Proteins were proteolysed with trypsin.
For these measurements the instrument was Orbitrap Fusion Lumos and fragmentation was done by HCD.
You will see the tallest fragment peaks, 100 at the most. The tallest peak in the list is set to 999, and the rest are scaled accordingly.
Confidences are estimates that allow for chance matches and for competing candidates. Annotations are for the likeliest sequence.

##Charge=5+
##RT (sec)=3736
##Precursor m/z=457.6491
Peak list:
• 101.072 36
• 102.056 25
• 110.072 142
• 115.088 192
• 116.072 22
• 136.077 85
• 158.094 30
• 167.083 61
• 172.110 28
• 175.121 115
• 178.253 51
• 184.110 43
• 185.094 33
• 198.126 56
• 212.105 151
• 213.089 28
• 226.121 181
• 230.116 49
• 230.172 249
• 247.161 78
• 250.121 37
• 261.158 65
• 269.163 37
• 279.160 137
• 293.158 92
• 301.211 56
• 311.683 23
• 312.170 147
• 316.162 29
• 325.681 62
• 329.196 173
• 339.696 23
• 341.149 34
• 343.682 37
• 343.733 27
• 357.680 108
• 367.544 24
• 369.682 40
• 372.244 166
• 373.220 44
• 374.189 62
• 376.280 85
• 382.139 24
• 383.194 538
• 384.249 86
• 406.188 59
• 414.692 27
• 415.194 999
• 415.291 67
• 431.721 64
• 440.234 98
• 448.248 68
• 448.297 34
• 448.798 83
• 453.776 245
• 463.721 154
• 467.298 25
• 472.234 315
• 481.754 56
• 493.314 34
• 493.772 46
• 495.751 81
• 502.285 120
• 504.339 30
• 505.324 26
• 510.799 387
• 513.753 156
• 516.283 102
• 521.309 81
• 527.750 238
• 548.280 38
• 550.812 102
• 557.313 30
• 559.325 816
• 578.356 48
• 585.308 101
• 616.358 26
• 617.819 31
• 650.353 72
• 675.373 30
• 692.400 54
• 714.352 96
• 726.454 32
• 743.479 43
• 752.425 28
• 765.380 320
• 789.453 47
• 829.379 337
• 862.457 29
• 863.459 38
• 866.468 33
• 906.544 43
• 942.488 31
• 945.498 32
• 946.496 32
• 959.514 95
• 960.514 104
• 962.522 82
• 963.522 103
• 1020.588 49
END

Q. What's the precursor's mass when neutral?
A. Take the m/z, subtract 1.00728, multiply what remains by 5, and you get 2283.209 Da.

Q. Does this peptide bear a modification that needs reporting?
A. Yes, it is modified: a TMT 6/10/11-plex tag on the N-terminus, oxidation on M2 and a TMT 6/10/11-plex tag on K13.

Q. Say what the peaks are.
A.
175.121: y1+ +R
329.196: y3+ +PG
343.733: y4++ +K(tmt)
743.479: y5+ +G
372.244: y5++
906.544: y6+ +Y
453.776: y6++
1020.588: y7+ +N
510.799: y7++
559.325: y8++ +P
373.220: y8+++
301.211: b1+ +(tmt)-A
448.248: b2+ +M(ox)
585.308: b3+ +H
293.158: b3++
714.352: b4+ +E
357.680: b4++
829.379: b5+ +D
415.194: b5++
463.721: b6++ +P
527.750: b7++ +Q
158.094: y1-NH3+
312.170: y3-NH3+
726.454: y5-NH3+
502.285: y7-NH3++
550.812: y8-NH3++
384.249: b2-CH4SO+
521.309: b3-CH4SO+
650.353: b4-CH4SO+
765.380: b5-CH4SO+
406.188: b5-H2O++
557.313: a3+
184.110: int PN-CO
185.094: int DP-CO
198.126: int PQ-CO
212.105: int PN
213.089: int DP
226.121: int PQ
341.149: int DPQ
382.139: int HED
415.291: int GK(tmt)
578.356: int YGK(tmt)
692.400: int NYGK(tmt)
789.453: int PNYGK(tmt)
101.072: immonium Q
102.056: immonium E
110.072: immonium H
136.077: immonium Y
230.172: whole tag

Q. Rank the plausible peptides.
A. (tmt)-AM(ox)HEDPQIPNYGK(tmt)PGR
Estimated probability: 99%

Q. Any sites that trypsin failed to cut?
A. Missed cleavages: none.

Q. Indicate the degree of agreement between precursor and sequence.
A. Referenced to the computed m/z of 457.6440, the error is +11.2 ppm.

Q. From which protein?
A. Methionine aminopeptidase (map, B8G1Y8), residues 173 to 188.